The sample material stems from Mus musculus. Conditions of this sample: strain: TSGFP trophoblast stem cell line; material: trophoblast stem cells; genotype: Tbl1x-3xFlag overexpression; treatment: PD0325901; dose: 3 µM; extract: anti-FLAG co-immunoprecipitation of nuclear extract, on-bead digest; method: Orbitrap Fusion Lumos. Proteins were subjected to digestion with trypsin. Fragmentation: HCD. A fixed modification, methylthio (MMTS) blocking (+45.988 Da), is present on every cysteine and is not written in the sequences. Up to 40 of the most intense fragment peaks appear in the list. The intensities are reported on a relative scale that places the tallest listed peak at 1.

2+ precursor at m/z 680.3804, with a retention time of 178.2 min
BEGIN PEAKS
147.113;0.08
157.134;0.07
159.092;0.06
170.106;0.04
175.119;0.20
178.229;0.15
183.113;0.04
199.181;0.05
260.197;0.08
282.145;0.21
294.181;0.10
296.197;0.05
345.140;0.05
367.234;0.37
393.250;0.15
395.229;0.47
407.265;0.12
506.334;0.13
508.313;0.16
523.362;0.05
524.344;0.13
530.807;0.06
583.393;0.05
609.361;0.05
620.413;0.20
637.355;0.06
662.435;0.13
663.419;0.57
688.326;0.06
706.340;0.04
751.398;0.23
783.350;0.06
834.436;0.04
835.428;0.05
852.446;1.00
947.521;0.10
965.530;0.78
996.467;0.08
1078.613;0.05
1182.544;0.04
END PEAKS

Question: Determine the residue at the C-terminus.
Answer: K, lysine.

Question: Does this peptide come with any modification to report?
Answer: Affirmative: cyclisation to pyroglutamate on the N-terminus.

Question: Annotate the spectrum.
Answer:
- y1, 147.113
- y2, 260.197
- y3, 407.265
- y5, 637.355
- y6, 751.398
- y8, 965.530
- y9, 1078.613
- b3, 282.145
- b4, 395.229
- b5, 508.313
- b6, 609.361
- b8, 852.446
- y8-H2O, 947.521
- y9-H2O²⁺, 530.807
- b8-H2O, 834.436
- a2, 183.113
- a4, 367.234
- int(TNE), 345.140

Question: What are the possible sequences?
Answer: [Gln->pyro-Glu]-QVALLTNETFLK - very strong

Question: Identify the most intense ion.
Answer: At m/z 852.446: b8, corresponding to the first 8 residues (QVALLTNE), charge 1+.